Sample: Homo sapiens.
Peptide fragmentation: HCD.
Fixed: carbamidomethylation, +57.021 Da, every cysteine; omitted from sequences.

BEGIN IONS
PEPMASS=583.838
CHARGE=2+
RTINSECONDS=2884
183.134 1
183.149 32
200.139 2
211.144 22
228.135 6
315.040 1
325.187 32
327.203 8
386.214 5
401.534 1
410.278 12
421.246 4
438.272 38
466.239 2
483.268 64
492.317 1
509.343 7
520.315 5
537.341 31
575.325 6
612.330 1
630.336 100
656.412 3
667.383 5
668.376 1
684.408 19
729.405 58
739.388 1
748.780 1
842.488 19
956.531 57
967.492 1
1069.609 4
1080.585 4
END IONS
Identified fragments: {"y4": 386.214, "y5 +P": 483.268, "y6 +F": 630.336, "y7 +V": 729.405, "y8 +L": 842.488, "y9 +N": 956.531, "y10 +I": 1069.609, "b2 +PI": 211.144, "b3 +N": 325.187, "b4 +L": 438.272, "b5 +V": 537.341, "b6 +F": 684.408, "y5-NH3": 466.239, "b4-NH3": 421.246, "b5-NH3": 520.315, "b6-NH3": 667.383, "a2": 183.149, "a4": 410.278, "a5": 509.343, "a6": 656.412, "precursor-NH3^2": 575.325, "int IN-CO": 200.139, "int IN": 228.135, "int NLV": 327.203}
Top hit: PINLVFPPGGR (prob. 99%)
Formula: C55H87N15O13
Calculated monoisotopic mass: 1165.6608 Da
Species: Homo sapiens
Order not fixed by the main ion series: P8-R11